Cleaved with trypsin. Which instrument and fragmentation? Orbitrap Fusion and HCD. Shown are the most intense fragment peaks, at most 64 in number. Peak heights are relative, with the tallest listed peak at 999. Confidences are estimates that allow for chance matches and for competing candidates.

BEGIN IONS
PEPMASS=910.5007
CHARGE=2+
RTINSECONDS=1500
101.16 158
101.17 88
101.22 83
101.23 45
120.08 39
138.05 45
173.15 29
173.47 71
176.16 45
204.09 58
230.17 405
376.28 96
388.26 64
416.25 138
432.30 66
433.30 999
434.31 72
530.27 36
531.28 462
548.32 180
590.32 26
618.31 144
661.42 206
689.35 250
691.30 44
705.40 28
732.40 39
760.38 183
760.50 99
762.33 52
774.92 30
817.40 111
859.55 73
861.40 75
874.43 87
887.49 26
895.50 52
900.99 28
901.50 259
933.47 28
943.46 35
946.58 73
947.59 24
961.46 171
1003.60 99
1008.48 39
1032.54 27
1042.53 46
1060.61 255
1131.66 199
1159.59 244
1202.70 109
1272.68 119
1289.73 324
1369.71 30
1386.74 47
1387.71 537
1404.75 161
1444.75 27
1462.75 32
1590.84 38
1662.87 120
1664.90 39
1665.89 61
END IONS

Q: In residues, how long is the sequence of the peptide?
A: Peptide length = 14 residues.

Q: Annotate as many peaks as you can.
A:
  376.28 y1 +K[TMT6plex]
  433.30 y2 +G
  548.32 y3 +D
  859.55 y6 +VVL
  946.58 y7 +S
  1003.60 y8 +G
  1060.61 y9 +G
  1131.66 y10 +A
  1202.70 y11 +A
  1289.73 y12 +S
  1404.75 y13 +D
  416.25 b1 +[TMT6plex]-W
  531.28 b2 +D
  618.31 b3 +S
  689.35 b4 +A
  760.38 b5 +A
  817.40 b6 +G
  874.43 b7 +G
  961.46 b8 +S
  1159.59 b10 +VV
  1272.68 b11 +L
  1387.71 b12 +D
  1386.74 y13-18
  1042.53 b9-18
  1369.71 b12-18
  388.26 a1
  590.32 a3
  933.47 a8
  901.50 parent-18^2
  230.17 whole tag

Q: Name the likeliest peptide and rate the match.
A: [TMT6plex]-WDSAAGGSVVLDGK[TMT6plex]
Probability correct: 99%
Runners-up: none

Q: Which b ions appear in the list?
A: b1, b2, b3, b4, b5, b6, b7, b8, b10, b11 and b12.

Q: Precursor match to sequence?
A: The mass error is -0.7 ppm, as the calculated m/z is 910.5014.

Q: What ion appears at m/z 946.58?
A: The peak at m/z 946.58 is assigned to y7, which represents the last 7 residues (SVVLDGK), charge 1+.